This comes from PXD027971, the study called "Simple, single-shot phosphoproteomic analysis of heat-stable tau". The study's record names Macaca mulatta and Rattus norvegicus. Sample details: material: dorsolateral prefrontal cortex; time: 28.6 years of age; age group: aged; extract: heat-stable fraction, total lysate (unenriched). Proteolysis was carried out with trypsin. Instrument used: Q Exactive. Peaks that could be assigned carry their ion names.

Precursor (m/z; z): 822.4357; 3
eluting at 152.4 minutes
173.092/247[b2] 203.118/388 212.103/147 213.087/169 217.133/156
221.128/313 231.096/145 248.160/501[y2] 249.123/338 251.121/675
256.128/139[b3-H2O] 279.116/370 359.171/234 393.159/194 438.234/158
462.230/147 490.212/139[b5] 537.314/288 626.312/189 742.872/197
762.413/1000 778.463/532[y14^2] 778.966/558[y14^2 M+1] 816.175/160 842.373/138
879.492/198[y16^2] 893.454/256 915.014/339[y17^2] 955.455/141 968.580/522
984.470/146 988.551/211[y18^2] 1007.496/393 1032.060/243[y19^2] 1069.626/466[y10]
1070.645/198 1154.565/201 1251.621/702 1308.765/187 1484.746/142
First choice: TATESFASDPILYRPVAVALDTK 0.90
Modifications: none | Error: +0.1 ppm
Probable second peptide in the scan: FMNPFNMPNLYQK (2+, m/z 822.39): b2 279.116, b3 393.159, y3 438.234, y6 762.413, y7 893.454, y8 1007.496, y9 1154.565, y10 1251.621